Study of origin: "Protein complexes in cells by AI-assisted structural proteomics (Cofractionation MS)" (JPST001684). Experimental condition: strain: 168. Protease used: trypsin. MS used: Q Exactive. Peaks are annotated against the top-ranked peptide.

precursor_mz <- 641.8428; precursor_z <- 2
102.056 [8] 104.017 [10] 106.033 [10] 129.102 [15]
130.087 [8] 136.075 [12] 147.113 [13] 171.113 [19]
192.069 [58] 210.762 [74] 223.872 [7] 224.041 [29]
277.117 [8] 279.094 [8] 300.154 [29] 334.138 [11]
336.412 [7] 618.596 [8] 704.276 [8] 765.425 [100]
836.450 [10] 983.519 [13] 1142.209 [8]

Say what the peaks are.
765.43 is y6+ | 300.15 is b3+ | 171.11 is b2+ | 129.10 is y1-H2O+ | 983.52 is y8+ | 147.11 is y1+ | 136.08 is immonium Y | 334.14 is internal GEF | 836.45 is y7+ | 130.09 is y1-NH3+ | 277.12 is internal EF | 102.06 is immonium E

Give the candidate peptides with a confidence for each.
LGEFAPTRTYK (99%)

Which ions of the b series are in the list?
b2 and b3.

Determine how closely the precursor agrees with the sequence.
With a calculated m/z of 641.8431, the error comes to -0.5 ppm.